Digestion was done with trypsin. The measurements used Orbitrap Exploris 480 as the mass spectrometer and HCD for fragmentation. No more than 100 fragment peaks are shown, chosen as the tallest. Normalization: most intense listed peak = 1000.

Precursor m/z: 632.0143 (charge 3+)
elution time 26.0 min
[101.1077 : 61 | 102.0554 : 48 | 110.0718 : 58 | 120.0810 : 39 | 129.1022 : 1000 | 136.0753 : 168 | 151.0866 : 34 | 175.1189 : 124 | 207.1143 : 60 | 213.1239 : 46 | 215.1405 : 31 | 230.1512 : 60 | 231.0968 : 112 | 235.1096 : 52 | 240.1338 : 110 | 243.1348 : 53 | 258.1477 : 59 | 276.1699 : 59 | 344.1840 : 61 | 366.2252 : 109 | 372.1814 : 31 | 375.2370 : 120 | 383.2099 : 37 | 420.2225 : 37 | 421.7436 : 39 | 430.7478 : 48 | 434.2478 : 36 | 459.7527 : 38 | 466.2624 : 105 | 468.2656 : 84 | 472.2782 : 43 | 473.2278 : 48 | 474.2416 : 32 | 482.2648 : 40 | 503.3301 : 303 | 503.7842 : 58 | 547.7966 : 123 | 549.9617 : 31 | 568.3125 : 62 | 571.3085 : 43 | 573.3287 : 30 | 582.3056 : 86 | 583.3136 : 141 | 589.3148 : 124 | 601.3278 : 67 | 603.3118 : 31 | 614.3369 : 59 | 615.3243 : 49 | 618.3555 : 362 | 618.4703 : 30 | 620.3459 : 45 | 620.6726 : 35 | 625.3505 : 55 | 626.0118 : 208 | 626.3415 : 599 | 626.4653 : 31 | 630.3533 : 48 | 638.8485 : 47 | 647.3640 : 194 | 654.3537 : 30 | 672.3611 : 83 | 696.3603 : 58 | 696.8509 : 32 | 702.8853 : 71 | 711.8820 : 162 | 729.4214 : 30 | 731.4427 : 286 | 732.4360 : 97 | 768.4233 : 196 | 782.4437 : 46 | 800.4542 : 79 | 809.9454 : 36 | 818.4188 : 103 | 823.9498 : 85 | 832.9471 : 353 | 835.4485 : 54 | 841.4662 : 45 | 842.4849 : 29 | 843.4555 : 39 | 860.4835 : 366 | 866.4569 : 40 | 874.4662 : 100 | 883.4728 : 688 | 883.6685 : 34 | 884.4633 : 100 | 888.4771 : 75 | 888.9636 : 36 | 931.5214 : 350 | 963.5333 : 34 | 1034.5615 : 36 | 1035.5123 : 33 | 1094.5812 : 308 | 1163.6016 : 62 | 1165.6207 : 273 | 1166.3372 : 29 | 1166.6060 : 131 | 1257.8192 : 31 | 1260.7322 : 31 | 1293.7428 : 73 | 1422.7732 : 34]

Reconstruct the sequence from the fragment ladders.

The neutral mass of the precursor (m/z 632.0143, 3+) is 1893.021 Da.

y ladder as read from the C-terminus, with water plus a proton (19.018) as the base:
y1 175.1189: +156.1011 = R
y2 276.1699: +101.0510 = T
y3 375.2370: +99.0671 = V
y4 503.3301: +128.0931 = K
y5 618.3555: +115.0254 = D
y6 731.4427: +113.0872 = L/I
y7 860.4835: +129.0408 = E
y8 931.5214: +71.0379 = A
y9 1094.5812: +163.0598 = Y
y10 1165.6207: +71.0395 = A
y12 1422.7732: +257.1525 = a gap (could be E + K, or R + T, in either order)
Delta (MH+ - last y): 471.26 = an open gap

The b series goes from the N-terminus, and its starting value is a proton (1.007):
b2 230.1512: +229.1439 = a gap (could be K + T, in either order)
b4 472.2782: +242.1270 = a gap (could be E + L/I, or K + N, in either order)
b5 601.3278: +129.0496 = E
b6 729.4214: +128.0936 = K
b7 800.4542: +71.0328 = A
b8 963.5333: +163.0791 = Y
b9 1034.5615: +71.0282 = A
b10 1163.6016: +129.0401 = E

Partial sequence: <229.1439><242.1270>EKAYAELDKVTR. L = Leu or Ile.

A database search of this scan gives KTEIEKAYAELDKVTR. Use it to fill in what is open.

229.1439 = KT (calculated 229.143)
242.1270 = EI (calculated 242.127)
The whole peptide comes to 1893.021 Da, against 1893.021 measured.

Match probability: 99%
Peaks accounted for: 101.1077 a(1); 102.0554 imm(E); 136.0753 imm(Y); 175.1189 y(1); 207.1143 AY-CO internal; 213.1239 b(2)-NH3; 215.1405 EI-CO internal; 230.1512 b(2); 231.0968 TE internal; 235.1096 AY internal; 240.1338 EK-H2O internal; 243.1348 EI internal; 258.1477 EK internal; 276.1699 y(2); 344.1840 TEI internal; 366.2252 y(6)^2; 375.2370 y(3); 421.7436 y(7)-H2O^2; 430.7478 y(7)^2; 466.2624 y(8)^2; 472.2782 b(4); 473.2278 TEIE internal; 482.2648 b(8)^2; 503.3301 y(4); 547.7966 y(9)^2; 573.3287 a(5); 582.3056 b(10)^2; 583.3136 y(10)^2; 589.3148 y(15)^3; 601.3278 b(5); 618.3555 y(5); 626.0118 p-H2O^3; 626.3415 p-NH3^3; 638.8485 b(11)^2; 647.3640 y(11)^2; 696.3603 b(12)^2; 702.8853 y(12)-H2O^2; 711.8820 y(12)^2; 729.4214 b(6); 731.4427 y(6); 768.4233 y(13)^2; 782.4437 b(7)-H2O; 800.4542 b(7); 809.9454 b(14)^2; 823.9498 y(14)-H2O^2; 832.9471 y(14)^2; 842.4849 y(7)-H2O; 843.4555 y(7)-NH3; 860.4835 y(7); 874.4662 y(15)-H2O^2; 883.4728 y(15)^2; 931.5214 y(8); 963.5333 b(8); 1034.5615 b(9); 1094.5812 y(9); 1163.6016 b(10); 1165.6207 y(10); 1422.7732 y(12)